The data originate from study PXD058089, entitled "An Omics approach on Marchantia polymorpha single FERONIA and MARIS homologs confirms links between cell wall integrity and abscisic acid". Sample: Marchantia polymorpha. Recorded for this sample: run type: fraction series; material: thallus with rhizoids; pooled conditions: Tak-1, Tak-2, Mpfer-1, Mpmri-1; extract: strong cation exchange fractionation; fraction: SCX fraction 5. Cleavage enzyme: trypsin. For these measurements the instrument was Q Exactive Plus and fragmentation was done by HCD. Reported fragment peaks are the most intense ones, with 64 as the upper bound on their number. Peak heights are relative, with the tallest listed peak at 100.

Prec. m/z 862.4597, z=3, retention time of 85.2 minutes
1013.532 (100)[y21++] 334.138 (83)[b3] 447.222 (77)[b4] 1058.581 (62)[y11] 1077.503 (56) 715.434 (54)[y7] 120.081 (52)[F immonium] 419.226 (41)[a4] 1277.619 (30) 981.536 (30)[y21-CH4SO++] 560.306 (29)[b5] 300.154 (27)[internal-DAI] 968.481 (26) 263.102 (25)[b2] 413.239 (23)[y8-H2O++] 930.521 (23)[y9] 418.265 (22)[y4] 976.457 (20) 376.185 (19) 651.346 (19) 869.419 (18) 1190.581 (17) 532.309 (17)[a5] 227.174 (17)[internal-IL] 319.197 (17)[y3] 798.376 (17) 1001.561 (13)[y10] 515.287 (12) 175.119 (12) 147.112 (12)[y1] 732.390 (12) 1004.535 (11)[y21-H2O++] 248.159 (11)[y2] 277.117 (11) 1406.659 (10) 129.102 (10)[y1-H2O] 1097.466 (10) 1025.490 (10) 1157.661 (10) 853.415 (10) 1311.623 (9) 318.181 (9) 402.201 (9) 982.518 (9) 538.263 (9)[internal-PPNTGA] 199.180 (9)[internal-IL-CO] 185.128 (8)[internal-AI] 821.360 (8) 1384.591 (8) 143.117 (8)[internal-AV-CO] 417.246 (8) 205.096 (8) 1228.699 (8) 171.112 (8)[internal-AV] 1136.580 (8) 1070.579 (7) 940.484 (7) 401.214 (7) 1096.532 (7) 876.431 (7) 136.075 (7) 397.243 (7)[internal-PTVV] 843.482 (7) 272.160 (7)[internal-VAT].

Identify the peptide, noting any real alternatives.
* FDAILPPNTGAIM(ox)AVGASQPTVVATK [0.99]

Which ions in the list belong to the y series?
y1, y2, y3, y4, y7, y9, y10, y11 and y21.

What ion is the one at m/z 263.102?
It is b2 at m/z 263.102: the first 2 residues (FD), charge 1+.

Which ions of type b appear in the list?
b2, b3, b4 and b5.

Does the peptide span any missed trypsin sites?
It has none.